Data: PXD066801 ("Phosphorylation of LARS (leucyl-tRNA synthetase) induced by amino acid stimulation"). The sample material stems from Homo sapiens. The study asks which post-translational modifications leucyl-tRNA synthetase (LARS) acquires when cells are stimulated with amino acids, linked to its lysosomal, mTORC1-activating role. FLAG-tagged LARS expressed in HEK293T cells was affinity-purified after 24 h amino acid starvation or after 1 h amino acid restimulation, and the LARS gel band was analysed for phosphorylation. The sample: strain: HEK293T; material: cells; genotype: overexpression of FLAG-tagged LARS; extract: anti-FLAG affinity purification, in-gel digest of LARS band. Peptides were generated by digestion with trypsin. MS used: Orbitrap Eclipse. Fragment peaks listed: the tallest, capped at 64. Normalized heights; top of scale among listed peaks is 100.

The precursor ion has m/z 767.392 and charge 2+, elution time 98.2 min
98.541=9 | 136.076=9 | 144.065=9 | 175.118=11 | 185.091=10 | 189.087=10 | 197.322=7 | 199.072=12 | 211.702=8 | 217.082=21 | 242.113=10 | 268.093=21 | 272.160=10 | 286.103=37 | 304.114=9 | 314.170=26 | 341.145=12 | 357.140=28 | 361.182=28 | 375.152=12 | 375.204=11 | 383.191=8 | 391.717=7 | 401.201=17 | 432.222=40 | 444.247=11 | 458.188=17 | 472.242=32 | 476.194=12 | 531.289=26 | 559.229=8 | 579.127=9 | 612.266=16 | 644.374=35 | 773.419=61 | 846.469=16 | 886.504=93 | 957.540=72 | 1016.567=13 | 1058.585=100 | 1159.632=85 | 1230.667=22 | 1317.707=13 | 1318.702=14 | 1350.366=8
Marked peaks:
- y1, 175.118
- y3, 361.182
- y4, 432.222
- y5, 531.289
- y6, 644.374
- y7, 773.419
- y8, 886.504
- y9, 957.540
- y10, 1058.585
- y11, 1159.632
- y12, 1230.667
- y13, 1317.707
- b2, 217.082
- b3, 304.114
- b4, 375.152
- b5, 476.194
- b2-H2O, 199.072
- b3-H2O, 286.103
- b4-H2O, 357.140
- b5-H2O, 458.188
- b6-H2O, 559.229
- a2, 189.087
- internal-ALE, 314.170
- y13 isotope, 1318.702
Rank 1: DTSATTALELVAGER
Reliability: 99%
Modified residues: none
Elemental formula: C63H108N18O26
Monoisotopic mass: 1532.7682 Da
Protein match: Structural maintenance of chromosomes protein 2 (SMC2, O95347)
Position in protein: 534-548
Precursor neutral mass: 1532.769 Da